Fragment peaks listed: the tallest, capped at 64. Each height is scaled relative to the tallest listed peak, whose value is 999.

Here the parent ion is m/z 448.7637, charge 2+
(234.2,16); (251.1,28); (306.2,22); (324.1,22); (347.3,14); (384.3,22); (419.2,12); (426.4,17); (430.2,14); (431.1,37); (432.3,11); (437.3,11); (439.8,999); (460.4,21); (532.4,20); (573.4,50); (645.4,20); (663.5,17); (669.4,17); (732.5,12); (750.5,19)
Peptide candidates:
1) EH[Carbamidomethyl]ILLSK (prob. 0.60)
2) [Carbamidomethyl]-EHILLSK (prob. 0.10)
The fragments leave the site open.
Fragment ions for the leading candidate:
ion	m/z
y2	234.2
b2-H2O	306.2
b2	324.1
y3	347.3
y6(2+)	384.3
precursor-H2O(2+)	439.8
y4	460.4
b4-H2O	532.4
y5	573.4
b6-H2O	732.5

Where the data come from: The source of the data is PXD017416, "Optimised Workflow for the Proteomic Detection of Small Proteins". Sample: Bacillus subtilis subsp. subtilis str. 168. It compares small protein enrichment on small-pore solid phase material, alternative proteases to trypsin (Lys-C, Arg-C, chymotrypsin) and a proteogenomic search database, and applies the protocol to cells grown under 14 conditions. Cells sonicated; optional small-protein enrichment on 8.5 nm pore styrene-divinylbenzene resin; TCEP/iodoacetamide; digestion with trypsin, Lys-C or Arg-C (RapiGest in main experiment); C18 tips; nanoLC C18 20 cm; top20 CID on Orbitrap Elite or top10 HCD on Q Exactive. Sample conditions: strain: 168 trp+; material: cells; extract: trypsin digest; method: LTQ Orbitrap Elite, CID. Proteins were cut into peptides with trypsin. MS2 fragmentation method: CID. Fragments were measured at unit resolution, so match them within 0.5 m/z.